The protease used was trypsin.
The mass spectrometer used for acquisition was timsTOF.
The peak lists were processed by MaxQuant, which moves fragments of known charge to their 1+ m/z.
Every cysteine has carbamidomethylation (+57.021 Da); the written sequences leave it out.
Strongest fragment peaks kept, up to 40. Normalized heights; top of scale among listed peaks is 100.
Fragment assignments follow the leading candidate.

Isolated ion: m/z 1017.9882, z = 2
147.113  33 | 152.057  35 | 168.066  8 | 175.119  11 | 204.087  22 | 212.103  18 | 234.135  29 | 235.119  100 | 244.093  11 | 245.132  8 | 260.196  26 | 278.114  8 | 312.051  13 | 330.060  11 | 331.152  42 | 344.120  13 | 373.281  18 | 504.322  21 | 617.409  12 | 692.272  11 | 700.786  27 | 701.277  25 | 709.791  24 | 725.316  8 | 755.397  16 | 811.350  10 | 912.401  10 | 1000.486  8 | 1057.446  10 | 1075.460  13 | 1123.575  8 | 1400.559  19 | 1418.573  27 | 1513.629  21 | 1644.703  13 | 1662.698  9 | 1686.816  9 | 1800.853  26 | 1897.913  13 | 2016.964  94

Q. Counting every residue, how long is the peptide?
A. It contains 17 residues.

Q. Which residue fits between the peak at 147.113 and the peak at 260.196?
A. The separation is 113.083, consistent with leucine or isoleucine (L/I) at residue mass 113.084.

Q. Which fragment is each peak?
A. 147.11 = y1 | 212.10 = internal PN | 235.12 = b2 | 245.13 = internal IM | 260.20 = y2 | 278.11 = internal NY | 331.15 = b3-18 | 344.12 = internal NND | 373.28 = y3 | 504.32 = y4 | 617.41 = y5 | 700.79 = b12-18^2 | 701.28 = b12-17^2 | 709.79 = b12^2 | 811.35 = b7 | 912.40 = b8 | 1057.45 = b9-18 | 1075.46 = b9 | 1123.58 = y9 | 1400.56 = b12-18 | 1418.57 = b12 | 1662.70 = b14 | 1686.82 = y14 | 1800.85 = y15 | 1897.91 = y16

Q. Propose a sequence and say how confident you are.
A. HPNYNANTYNNDIMLIK
Match probability: 0.99
Competing matches: none close

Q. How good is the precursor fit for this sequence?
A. Computed m/z 1017.9887, giving -0.5 ppm error.

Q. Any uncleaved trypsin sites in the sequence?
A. Zero missed sites.

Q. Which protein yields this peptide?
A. trypsin (Prss3b, Q9CPN9), residues 97 to 113.

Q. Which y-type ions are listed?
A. y1, y2, y3, y4, y5, y9, y14, y15 and y16.